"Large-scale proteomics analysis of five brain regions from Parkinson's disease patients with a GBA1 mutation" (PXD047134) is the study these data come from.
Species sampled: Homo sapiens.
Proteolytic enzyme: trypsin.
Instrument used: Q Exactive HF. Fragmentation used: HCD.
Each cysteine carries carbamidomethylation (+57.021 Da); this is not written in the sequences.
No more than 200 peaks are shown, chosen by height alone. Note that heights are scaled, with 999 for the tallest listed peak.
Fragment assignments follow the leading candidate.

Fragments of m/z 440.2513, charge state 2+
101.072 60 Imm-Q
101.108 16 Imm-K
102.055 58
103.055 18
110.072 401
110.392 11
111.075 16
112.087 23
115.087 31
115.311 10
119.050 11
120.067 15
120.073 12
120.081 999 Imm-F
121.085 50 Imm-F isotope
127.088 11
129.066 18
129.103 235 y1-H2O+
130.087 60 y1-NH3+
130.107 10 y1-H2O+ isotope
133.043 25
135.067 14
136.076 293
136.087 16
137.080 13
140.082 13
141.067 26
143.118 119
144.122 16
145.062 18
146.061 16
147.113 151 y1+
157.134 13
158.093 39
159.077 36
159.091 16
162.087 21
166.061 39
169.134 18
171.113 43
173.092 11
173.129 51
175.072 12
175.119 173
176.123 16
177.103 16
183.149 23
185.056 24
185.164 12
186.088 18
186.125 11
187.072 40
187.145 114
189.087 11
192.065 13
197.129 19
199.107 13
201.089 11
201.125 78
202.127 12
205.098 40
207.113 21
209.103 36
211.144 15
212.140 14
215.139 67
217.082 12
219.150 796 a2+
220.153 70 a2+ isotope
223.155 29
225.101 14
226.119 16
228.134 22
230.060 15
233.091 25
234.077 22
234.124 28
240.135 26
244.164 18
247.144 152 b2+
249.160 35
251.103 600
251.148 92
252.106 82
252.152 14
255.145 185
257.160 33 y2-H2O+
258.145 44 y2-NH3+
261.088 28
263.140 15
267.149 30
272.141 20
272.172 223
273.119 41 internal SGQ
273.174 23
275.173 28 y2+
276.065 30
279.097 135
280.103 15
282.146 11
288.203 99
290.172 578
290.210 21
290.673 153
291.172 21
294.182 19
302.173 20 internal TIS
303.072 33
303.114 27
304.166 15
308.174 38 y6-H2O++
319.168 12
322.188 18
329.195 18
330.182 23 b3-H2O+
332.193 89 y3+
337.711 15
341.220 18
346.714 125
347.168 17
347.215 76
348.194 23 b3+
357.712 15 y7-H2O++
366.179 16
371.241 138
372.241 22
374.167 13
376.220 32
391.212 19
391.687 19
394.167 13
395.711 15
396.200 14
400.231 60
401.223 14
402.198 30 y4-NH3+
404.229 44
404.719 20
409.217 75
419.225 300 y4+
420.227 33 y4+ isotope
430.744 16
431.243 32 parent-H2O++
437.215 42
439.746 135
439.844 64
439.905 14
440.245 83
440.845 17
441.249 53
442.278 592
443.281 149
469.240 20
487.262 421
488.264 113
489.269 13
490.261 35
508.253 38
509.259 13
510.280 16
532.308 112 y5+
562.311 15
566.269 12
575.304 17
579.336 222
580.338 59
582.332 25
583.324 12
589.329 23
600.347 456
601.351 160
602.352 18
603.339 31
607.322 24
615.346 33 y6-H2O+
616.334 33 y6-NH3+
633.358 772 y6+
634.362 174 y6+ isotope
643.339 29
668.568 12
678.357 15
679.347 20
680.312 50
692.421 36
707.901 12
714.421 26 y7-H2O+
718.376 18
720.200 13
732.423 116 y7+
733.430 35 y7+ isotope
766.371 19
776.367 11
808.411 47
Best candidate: FVTISGQK, 99%
Modified residues: none | Formula: C40H66N10O12 | Share of listed intensity explained: 34% | Bonds covered: 7 of 7 | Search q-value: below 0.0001 | From protein: Microtubule-actin cross-linking factor 1, isoforms 1/2/3/4/5 (MACF1, Q9UPN3) | Precursor neutral mass: 878.488 Da | Order not fixed by the main ion series: none